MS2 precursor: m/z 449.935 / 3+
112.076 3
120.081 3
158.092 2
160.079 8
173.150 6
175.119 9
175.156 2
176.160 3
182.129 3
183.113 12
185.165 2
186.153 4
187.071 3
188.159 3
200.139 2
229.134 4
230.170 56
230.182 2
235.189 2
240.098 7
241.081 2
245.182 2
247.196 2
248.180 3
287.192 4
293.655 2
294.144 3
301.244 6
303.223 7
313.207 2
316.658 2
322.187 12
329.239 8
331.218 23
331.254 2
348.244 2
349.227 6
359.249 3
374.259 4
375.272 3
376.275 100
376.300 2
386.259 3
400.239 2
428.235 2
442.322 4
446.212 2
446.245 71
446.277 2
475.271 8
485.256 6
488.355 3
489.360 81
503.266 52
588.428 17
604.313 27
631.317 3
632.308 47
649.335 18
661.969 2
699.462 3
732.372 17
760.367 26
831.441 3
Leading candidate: [+229.1629]-TDGEQVLK[+229.1629]
Probability: 99%
Formula: C53[13C]8H104N12[15N]2O19
Theoretical neutral mass: 1346.7811 Da
Explained peaks:
int(GE) 187.07
whole tag 230.17
y2++ 245.18
a1 303.22
b1 331.22
y1-NH3 359.25
y1 376.28
b2-H2O 428.24
b2 446.25
a3 475.27
b3-H2O 485.26
y2 489.36
b3 503.27
y3 588.43
a4 604.31
b4 632.31
y4-NH3 699.46
a5 732.37
b5 760.37

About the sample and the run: Organism(s): Lathyrus oleraceus subsp. oleraceus. Conditions of this sample: material: seed protein isolate. Cleaved with trypsin. Acquisition: HCD on Q Exactive.